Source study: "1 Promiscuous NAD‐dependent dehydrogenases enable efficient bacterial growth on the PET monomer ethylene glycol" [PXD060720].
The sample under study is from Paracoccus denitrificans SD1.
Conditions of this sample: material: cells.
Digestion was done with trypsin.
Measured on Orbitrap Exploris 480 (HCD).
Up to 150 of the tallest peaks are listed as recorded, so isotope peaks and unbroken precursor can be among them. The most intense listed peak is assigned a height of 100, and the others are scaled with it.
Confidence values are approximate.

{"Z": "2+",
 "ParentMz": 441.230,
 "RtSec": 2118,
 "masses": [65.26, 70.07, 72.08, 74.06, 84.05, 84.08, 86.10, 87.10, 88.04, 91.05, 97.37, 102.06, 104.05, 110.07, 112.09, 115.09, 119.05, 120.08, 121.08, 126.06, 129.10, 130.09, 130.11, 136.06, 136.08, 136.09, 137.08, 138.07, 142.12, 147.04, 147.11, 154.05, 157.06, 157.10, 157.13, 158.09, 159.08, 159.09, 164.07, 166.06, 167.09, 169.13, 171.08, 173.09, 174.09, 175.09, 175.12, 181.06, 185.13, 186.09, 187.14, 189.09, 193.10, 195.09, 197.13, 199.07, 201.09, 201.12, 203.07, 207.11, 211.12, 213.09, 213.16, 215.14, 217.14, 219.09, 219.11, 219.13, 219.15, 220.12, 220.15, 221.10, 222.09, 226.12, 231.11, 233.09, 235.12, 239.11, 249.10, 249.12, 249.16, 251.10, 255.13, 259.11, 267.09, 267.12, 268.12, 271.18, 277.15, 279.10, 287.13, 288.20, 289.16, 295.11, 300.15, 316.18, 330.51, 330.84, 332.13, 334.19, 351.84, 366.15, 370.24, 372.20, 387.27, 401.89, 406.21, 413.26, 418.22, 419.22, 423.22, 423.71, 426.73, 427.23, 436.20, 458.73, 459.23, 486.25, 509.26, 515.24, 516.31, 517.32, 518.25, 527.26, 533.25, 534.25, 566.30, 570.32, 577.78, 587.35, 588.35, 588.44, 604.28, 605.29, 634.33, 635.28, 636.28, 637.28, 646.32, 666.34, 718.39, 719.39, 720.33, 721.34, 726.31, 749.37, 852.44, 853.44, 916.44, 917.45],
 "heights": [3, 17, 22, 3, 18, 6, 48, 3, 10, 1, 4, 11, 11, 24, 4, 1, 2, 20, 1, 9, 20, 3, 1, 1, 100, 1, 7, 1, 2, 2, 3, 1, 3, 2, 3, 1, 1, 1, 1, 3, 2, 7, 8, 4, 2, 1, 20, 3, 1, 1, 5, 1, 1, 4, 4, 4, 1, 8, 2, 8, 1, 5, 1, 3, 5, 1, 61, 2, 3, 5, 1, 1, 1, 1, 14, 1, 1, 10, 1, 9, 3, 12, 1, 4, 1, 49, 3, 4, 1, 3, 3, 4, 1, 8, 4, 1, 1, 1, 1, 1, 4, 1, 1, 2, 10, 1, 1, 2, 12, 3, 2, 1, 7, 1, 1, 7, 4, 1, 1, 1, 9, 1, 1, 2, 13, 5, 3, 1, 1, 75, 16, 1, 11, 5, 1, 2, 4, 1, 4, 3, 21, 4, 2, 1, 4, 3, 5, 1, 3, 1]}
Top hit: YMAEVLR 65%; or YMAEVIR 35%
These differ only by I and L, which have the same mass.
Fragment matches, taking the likeliest candidate: imm V = 72.08, imm E-H2O = 84.05, imm L/I = 86.10, imm L/I M+1 = 87.10, imm E = 102.06, imm M = 104.05, imm R-NH3 = 112.09, imm Y = 136.08, imm Y M+1 = 137.08, y1-NH3 = 158.09, int(AE-CO) = 173.09, y1 = 175.12, int(AE) = 201.09, int(VL) = 213.16, a2 = 267.12, a2 M+1 = 268.12, y2-NH3 = 271.18, y2 = 288.20, b2 = 295.11, int(AEV) = 300.15, int(MAE) = 332.13, b3 = 366.15, y3-NH3 = 370.24, y3 = 387.27, y4 = 516.31, y4 M+1 = 517.32, y5-NH3 = 570.32, y5 = 587.35, y5 M+1 = 588.35, y6 = 718.39, y6 M+1 = 719.39